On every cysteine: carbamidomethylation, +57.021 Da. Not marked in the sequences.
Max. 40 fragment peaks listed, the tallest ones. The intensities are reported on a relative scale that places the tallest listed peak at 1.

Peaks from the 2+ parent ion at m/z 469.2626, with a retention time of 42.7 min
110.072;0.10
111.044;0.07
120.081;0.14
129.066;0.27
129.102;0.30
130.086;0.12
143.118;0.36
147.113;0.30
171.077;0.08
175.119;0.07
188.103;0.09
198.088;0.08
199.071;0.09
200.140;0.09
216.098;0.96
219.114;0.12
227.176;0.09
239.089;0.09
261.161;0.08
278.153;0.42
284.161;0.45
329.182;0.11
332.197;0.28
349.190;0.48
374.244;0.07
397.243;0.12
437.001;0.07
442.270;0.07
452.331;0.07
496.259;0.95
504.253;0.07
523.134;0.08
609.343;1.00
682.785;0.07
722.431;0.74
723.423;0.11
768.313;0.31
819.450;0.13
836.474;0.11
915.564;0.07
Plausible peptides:
1) TNILFAMK | 99%
Modifications: none
Chemical formula: C43H72N10O11S
Calculated mass: 936.5103 Da
Precursor error: +0.4 ppm
Bonds covered: 7 of 7
Protein's organism: Homo sapiens
Precursor neutral mass: 936.511 Da
Order taken from the database: none
Assigned peaks: 147.113 = y1, 278.153 = y2, 349.190 = y3, 496.259 = y4, 609.343 = y5, 722.431 = y6, 836.474 = y7, 216.098 = b2, 329.182 = b3, 442.270 = b4, 129.102 = y1-H2O, 130.086 = y1-NH3, 819.450 = y7-NH3, 198.088 = b2-H2O, 199.071 = b2-NH3, 188.103 = a2, 219.114 = int(FA), 227.176 = int(IL), 261.161 = int(LF), 332.197 = int(LFA), 374.244 = int(ILF), 120.081 = immonium F

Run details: This sample is of Homo sapiens origin. The spectra were recorded with HCD fragmentation.